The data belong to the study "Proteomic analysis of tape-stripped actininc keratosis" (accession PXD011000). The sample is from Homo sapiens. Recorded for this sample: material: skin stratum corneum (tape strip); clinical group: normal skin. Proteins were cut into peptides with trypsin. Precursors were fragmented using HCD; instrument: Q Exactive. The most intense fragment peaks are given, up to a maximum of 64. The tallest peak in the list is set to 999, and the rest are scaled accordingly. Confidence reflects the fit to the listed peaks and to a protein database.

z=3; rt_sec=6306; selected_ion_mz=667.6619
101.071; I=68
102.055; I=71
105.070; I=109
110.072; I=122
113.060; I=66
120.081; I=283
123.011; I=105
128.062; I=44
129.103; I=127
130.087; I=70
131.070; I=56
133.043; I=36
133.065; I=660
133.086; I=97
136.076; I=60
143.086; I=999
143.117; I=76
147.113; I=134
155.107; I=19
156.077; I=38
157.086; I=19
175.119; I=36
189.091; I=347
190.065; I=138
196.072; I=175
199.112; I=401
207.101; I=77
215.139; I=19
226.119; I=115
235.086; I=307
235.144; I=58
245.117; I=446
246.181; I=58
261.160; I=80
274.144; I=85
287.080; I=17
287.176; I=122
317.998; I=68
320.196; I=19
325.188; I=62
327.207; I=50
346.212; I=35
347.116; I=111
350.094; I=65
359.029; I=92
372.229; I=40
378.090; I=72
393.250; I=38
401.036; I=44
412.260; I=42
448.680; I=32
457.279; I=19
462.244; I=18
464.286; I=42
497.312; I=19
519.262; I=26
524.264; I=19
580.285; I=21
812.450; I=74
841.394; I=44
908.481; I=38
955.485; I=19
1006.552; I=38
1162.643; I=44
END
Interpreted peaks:
147.113 → y1
246.181 → y2
393.250 → y3
464.286 → y4
1006.552 → y9
1162.643 → y11
812.450 → y15(2+)
378.090 → b2
448.680 → b7(2+)
129.103 → y1-18
130.087 → y1-17
190.065 → a1
350.094 → a2
101.071 → imm Q
110.072 → imm H
120.081 → imm F
133.043 → imm C(cam)
Possible sequences:
#1 [+57.0215]-C[+57.0215]C[+57.0215]PQVHGVVNDTIAFVK, likely
Measured neutral mass: 1999.964 Da